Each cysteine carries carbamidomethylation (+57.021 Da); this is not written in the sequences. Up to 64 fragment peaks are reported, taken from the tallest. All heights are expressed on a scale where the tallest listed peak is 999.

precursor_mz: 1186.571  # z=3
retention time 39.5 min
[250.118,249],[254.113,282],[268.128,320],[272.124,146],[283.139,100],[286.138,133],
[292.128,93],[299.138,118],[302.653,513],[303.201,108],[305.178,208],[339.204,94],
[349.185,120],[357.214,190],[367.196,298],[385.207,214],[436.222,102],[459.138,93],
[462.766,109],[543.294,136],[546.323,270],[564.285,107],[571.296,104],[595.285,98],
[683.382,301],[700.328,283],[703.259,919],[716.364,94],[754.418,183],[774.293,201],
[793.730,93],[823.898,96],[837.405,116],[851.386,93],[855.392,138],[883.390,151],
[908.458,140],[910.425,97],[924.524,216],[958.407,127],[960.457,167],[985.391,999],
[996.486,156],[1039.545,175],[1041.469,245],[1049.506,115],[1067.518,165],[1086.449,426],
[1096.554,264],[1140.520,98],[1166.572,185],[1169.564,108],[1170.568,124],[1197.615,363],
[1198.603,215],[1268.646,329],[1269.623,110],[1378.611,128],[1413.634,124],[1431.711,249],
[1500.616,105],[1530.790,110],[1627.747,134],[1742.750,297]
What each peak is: y3 at 303.201, y6 at 546.323, y7 at 683.382, y8 at 754.418, y10 at 924.524, y10 2+ at 462.766, y11 at 1039.545, y12 at 1096.554, y13 at 1197.615, y14 at 1268.646, y15 at 1431.711, y15 2+ at 716.364, y16 at 1530.790, y19 2+ at 908.458, b8 at 883.390, b9 at 996.486, b10 at 1067.518, b11 at 1166.572, b16 at 1627.747, b17 at 1742.750, b10-H2O at 1049.506, a8 at 855.392, int. VGD at 272.124, int. IDG at 286.138, int. PSTV at 385.207
Putative peptide: EIDGSPFHIAVGDSMADPSTVYATGDGLAHGSVGVK
Posterior probability: 90%
Chemical formula: C154H237N41O54S; Calculated monoisotopic mass: 3556.6780 Da; Matched intensity: 37%; Bonds covered: 17 of 35; Order not fixed by the main ion series: E1-H8, G12-A16, P18-T20, G27-L28, G31-V33, G34-K36

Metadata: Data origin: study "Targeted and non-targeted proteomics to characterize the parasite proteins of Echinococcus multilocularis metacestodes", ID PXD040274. The sample was obtained from Echinococcus multilocularis. Sample conditions: material: metacestode vesicle tissue; method: nanoLC C18, Q Exactive, data-dependent label-free. Digest: trypsin. Fragmentation: HCD.